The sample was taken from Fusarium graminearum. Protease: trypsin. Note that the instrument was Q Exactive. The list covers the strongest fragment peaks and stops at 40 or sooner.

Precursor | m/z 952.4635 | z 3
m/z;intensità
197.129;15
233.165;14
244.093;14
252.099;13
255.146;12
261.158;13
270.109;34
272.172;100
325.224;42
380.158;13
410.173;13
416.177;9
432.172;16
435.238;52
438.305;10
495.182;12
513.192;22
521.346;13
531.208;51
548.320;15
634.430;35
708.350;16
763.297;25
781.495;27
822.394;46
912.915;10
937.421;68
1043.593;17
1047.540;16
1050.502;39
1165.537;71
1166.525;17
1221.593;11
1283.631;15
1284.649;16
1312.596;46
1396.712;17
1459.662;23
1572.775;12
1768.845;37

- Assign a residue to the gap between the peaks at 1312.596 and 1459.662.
  A difference of 147.066 is observed; it matches phenylalanine (F), residue mass 147.068.

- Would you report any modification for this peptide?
  Yes, specifically acetylation on the N-terminus and carbamidomethylation on C20.

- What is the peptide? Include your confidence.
  (ac)-GSTQDMTPVKPVLFFDIDNC(cam)LYPR (99%)

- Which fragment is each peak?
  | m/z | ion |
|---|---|
| 272.172 | y2 |
| 435.238 | y3 |
| 548.320 | y4 |
| 708.350 | y5 |
| 822.394 | y6 |
| 937.421 | y7 |
| 1050.502 | y8 |
| 1165.537 | y9 |
| 1312.596 | y10 |
| 1459.662 | y11 |
| 1572.775 | y12 |
| 1768.845 | y14 |
| 1284.649 | y21++ |
| 416.177 | b4 |
| 531.208 | b5 |
| 763.297 | b7 |
| 1283.631 | b12 |
| 1396.712 | b13 |
| 255.146 | y2-NH3 |
| 270.109 | b3-H2O |
| 513.192 | b5-H2O |
| 197.129 | int PV |
| 233.165 | int LF-CO |
| 244.093 | int QD |
| 261.158 | int LF |
| 325.224 | int PVK |
| 410.173 | int FFD |
| 432.172 | int STQD |
| 438.305 | int KPVL |
| 521.346 | int PVKPV |
| 634.430 | int PVKPVL |